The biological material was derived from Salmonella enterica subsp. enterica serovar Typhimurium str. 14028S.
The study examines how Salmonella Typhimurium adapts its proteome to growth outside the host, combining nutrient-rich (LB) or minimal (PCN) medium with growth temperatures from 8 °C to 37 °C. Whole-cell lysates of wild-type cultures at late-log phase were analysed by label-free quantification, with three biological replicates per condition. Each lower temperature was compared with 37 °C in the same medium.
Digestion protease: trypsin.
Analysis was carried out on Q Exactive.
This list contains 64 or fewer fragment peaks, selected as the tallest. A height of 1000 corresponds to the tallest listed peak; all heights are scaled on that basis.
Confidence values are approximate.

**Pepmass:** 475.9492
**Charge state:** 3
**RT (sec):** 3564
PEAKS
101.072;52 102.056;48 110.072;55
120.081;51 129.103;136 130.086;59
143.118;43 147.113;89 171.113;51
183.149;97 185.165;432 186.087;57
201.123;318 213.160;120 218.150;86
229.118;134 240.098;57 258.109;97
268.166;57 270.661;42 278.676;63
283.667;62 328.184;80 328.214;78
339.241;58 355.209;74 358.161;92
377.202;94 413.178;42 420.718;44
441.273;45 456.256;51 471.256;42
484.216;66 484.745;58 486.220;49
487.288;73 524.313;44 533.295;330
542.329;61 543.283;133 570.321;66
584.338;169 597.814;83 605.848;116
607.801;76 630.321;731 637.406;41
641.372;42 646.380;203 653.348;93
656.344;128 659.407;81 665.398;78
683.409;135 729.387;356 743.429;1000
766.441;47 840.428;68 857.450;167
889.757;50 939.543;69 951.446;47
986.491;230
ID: IGSKTPVPLGVTEK (0.50); or LGSKTPVPLGVTEK (0.50)
Fragment matches, taking the likeliest candidate:
  147.113 y1
  377.202 y3
  533.295 y5
  646.380 y6
  743.429 y7
  939.543 y9
  171.113 b2
  487.288 b5
  584.338 b6
  683.409 b7
  129.103 y1-H2O
  130.086 y1-NH3
  283.667 b6-H2O²⁺
  665.398 b7-H2O
  143.118 a2
  268.166 int. PLG
  102.056 imm. E
Likely interfering peptide: LVDIEQVSSTHAK (3+), giving b2 213.160, y2 218.150, b3 328.184, y3 355.209, b4 441.273, y4 456.256, y6 630.321, y7 729.387, y8 857.450, y9 986.491